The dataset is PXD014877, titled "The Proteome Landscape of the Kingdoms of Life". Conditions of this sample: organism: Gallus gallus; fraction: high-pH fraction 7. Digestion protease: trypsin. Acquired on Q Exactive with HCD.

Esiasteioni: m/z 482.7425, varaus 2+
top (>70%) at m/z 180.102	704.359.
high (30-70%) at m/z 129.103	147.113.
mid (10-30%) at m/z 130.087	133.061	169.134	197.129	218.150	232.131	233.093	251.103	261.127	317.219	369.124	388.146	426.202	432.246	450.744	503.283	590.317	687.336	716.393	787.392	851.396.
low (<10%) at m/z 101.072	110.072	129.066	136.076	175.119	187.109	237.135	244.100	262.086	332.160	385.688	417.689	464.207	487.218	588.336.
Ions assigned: 129.103 (y1-H2O), 130.087 (y1-NH3), 147.113 (y1), 197.129 (b2-CH4SO), 218.150 (y2), 261.127 (b2), 262.086 (internal-M[+15.9949]N), 317.219 (y3), 388.146 (internal-NSAD), 417.689 (y8-NH3++), 426.202 (y8++), 432.246 (y4), 450.744 (parent-CH4SO++), 503.283 (y5), 590.317 (y6), 687.336 (y7-NH3), 704.359 (y7), 787.392 (y8-CH4SO), 851.396 (y8)
Interpretation: LM[+15.9949]NSADVAK - firm, 99%
Mods: oxidation on M2
Calculated monoisotopic mass: 963.4695 Da
Error: +0.9 ppm
Explained intensity: 59%
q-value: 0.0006
Neutral mass: 963.470 Da
Stretches of unproven order: none